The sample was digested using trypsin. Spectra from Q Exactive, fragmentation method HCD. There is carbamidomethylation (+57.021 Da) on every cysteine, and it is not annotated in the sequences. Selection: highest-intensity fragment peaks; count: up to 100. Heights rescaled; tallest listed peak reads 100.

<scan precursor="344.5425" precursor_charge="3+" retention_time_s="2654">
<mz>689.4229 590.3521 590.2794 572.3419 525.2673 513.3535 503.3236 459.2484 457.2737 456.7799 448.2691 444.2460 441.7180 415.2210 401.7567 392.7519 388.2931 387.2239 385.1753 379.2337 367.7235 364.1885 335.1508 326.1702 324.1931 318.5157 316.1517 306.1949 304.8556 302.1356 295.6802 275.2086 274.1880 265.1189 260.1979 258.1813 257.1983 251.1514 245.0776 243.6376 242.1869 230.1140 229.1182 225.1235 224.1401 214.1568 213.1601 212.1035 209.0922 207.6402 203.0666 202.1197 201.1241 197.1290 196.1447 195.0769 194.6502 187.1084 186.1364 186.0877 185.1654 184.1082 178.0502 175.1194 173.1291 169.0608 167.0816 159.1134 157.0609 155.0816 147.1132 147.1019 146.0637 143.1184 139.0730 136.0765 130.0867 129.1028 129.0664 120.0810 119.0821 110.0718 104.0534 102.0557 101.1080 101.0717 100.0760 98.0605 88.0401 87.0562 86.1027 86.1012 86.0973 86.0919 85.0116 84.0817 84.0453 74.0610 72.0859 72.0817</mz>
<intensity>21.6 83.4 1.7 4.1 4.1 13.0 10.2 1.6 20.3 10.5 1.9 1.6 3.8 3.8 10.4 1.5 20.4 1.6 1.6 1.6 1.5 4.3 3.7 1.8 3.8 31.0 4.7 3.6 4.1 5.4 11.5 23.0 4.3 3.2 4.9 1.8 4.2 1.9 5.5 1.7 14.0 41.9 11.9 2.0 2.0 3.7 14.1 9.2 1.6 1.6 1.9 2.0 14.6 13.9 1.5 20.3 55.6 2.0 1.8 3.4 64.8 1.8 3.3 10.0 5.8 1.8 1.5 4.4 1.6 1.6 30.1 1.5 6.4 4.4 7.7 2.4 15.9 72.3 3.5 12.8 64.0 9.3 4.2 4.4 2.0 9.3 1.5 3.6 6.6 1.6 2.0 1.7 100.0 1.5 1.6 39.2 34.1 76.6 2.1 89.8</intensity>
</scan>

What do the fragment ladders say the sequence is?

The precursor's neutral mass is 1030.606 Da, given m/z 344.5425 and charge 3+.

y ladder from the C-terminus, baseline water + proton = 19.018:
y1 147.1132: +128.0954 = K
y2 275.2086: +128.0954 = K
y3 388.2931: +113.0845 = L/I
y4 503.3236: +115.0305 = tentatively D
y5 590.3521: +87.0285 = S
y6 689.4229: +99.0708 = V
Gap between the last y ion and the whole peptide (MH+): 342.19 = a gap that could be R + W

The steps fix [gap 342.19]VS[gap 115.0305]LKK, where a mass stands for residues that they leave open. I and L are not distinguished.

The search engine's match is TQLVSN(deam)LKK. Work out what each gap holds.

342.19 Da is TQL, whose residues add up to 342.190.
115.0305 Da is N(deam), whose residues add up to 115.027.
Its calculated mass is 1030.602 Da, and the precursor gives 1030.606.

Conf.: 99%
Explained peaks: 72.0817 [V immonium]; 74.0610 [y1++]; 84.0453 [Q-NH3 immonium]; 84.0817 [K-NH3 immonium]; 86.0973 [L/I immonium]; 101.0717 [Q immonium]; 101.1080 [K immonium]; 129.1028 [y1-H2O]; 130.0867 [y1-NH3]; 147.1132 [y1]; 159.1134 [int VS-CO]; 185.1654 [int LV-CO]; 186.1364 [y3-NH3++]; 187.1084 [int VS]; 194.6502 [y3++]; 201.1241 [int N(deam)L-CO]; 202.1197 [a2]; 203.0666 [int SN(deam)]; 212.1035 [b2-H2O]; 213.1601 [int LV]; 229.1182 [int N(deam)L]; 230.1140 [b2]; 242.1869 [int LK]; 257.1983 [y2-H2O]; 258.1813 [y2-NH3]; 275.2086 [y2]; 295.6802 [y5++]; 302.1356 [int VSN(deam)]; 316.1517 [int SN(deam)L]; 326.1702 [b3-NH3]; 388.2931 [y3]; 392.7519 [y7-H2O++]; 401.7567 [y7++]; 415.2210 [int LVSN(deam)]; 444.2460 [int SN(deam)LK]; 456.7799 [y8-H2O++]; 457.2737 [y8-NH3++]; 503.3236 [y4]; 572.3419 [y5-H2O]; 590.3521 [y5]; 689.4229 [y6]